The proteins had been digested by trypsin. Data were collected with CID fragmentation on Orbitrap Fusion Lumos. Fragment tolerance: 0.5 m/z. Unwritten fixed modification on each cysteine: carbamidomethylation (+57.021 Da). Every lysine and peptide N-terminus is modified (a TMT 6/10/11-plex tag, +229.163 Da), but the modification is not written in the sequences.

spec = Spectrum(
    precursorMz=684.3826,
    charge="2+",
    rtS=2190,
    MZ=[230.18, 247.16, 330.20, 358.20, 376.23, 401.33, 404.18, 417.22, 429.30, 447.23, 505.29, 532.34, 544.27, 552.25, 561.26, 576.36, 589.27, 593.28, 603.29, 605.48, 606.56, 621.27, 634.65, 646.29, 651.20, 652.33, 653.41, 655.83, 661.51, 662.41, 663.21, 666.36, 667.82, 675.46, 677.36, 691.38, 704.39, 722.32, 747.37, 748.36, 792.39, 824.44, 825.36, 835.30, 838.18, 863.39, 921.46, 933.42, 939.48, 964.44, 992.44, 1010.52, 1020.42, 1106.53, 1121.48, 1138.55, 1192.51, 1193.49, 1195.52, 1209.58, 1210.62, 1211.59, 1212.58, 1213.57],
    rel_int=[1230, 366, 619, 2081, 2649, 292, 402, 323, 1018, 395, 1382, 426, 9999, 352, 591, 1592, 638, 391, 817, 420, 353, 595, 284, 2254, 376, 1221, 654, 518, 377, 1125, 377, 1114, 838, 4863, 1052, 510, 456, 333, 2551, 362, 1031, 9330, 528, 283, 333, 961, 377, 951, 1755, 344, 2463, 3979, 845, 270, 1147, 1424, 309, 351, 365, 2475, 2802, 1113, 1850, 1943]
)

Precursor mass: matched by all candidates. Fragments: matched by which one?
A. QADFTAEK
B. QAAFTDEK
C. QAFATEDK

Best fit: A
How many b and y ions does each candidate match? 14 for A, 9 for B and 10 for C.

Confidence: 99%
Peak identities: 376.23 y1 | 505.29 y2 | 576.36 y3 | 677.36 y4 | 824.44 y5 | 939.48 y6 | 1010.52 y7 | 358.20 b1 | 429.30 b2 | 544.27 b3 | 691.38 b4 | 792.39 b5 | 863.39 b6 | 992.44 b7 | 921.46 y6-H2O | 330.20 a1 | 401.33 a2 | 964.44 a7 | 675.46 p-H2O^2+ | 825.36 y5 13C